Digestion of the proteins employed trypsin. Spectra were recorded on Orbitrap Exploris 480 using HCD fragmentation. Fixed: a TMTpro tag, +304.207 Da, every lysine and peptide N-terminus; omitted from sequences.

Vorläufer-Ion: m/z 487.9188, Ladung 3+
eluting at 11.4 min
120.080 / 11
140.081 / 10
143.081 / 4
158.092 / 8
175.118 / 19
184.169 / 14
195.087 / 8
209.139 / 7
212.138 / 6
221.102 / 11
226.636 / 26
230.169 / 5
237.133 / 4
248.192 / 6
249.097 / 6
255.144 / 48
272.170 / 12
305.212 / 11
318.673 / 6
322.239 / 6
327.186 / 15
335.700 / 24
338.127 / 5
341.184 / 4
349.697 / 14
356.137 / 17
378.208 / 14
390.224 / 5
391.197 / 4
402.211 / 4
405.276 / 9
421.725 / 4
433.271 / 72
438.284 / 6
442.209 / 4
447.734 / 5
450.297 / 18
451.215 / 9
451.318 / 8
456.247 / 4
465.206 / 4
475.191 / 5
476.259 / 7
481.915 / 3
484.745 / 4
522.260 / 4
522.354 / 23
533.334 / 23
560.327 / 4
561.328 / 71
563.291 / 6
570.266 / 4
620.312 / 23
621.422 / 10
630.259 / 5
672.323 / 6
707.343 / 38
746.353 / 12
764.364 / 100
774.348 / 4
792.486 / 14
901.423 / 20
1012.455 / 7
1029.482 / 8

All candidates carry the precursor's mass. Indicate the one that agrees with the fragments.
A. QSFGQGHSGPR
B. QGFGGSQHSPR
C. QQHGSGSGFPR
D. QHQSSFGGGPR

C
Totals of matched b and y ions: 4 for A, 4 for B, 16 for C and 6 for D.

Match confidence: confident
Peaks accounted for: 764.364 [y8] | 433.271 [b1] | 561.328 [b2] | 255.144 [y2-17] | 707.343 [y7] | 533.334 [a2] | 620.312 [y6] | 901.423 [y9] | 175.118 [y1] | 349.697 [b3(2+)] | 378.208 [b4(2+)] | 272.170 [y2] | 746.353 [y8-18] | 120.080 [imm(F)] | 305.212 [intact tag] | 405.276 [a1] | 451.215 [y9(2+)] | 1029.482 [y10] | 158.092 [y1-17] | 195.087 [HG internal] | 476.259 [y4] | 1012.455 [y10-17] | 563.291 [y5] | 341.184 [b3-17(2+)] | 421.725 [b5(2+)] | 522.260 [b8(2+)] | 402.211 [y3-17] | 442.209 [y9-18(2+)] | 484.745 [b7-18(2+)] | 481.915 [prec-18(3+)]